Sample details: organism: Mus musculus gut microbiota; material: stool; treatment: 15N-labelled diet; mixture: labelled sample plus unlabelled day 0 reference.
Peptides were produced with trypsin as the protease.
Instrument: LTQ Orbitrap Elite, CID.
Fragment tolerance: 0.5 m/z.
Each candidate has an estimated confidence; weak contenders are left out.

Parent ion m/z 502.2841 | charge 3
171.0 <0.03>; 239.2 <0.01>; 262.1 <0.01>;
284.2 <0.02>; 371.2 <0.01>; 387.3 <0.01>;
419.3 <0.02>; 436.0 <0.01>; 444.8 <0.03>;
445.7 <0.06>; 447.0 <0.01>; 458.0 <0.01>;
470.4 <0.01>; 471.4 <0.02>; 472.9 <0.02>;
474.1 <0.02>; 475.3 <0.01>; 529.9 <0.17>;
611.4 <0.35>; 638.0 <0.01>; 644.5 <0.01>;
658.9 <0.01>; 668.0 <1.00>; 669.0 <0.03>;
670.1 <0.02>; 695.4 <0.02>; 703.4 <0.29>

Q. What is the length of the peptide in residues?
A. Residues: 13.

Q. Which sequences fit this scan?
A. VALYGIDRLIEDK (confidence 99%)

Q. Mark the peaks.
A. 529.9 y9 2+ | 611.4 y10 2+ | 668.0 y11 2+ | 445.7 y11 3+ | 703.4 y12 2+ | 171.0 b2

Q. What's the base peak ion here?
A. The peak at m/z 668.0 belongs to y11 2+, i.e. the last 11 residues (LYGIDRLIEDK), charge 2+.

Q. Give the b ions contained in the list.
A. b2.